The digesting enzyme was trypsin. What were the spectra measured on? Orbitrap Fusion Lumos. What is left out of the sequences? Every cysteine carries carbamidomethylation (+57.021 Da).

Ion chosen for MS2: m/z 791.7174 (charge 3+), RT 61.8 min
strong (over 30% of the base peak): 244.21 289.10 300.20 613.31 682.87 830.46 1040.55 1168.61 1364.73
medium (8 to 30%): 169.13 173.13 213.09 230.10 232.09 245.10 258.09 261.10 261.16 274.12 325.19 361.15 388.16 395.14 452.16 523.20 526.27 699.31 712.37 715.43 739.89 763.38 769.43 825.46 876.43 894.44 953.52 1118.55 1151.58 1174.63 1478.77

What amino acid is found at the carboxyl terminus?
Lysine, symbol K.

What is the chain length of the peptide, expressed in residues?
Residue count: 22.

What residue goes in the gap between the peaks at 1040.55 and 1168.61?
The spacing comes out at 128.06. That corresponds to glutamine (Q), residue mass 128.06.

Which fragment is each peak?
[(261.16, "y2+ +NK"), (526.27, "y5+ +GHA"), (613.31, "y6+ +S"), (712.37, "y7+ +V"), (825.46, "y8+ +I"), (953.52, "y9+ +Q"), (1040.55, "y10+ +S"), (1168.61, "y11+ +Q"), (1364.73, "y13+ +PV"), (682.87, "y13++"), (1478.77, "y14+ +N"), (739.89, "y14++"), (289.10, "b3+ +AGC"), (452.16, "b4+ +Y"), (523.20, "b5+ +A"), (1151.58, "y11-NH3+"), (261.10, "a3+"), (274.12, "int(SW)"), (325.19, "int(PVQ)"), (388.16, "int(SWN)"), (395.14, "int(CYA)")]

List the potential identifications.
1) AGCYAVSWNPVQSQIVSGHANK [99%]

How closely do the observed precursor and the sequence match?
m/z (calc) = 791.7183; error = -1.2 ppm.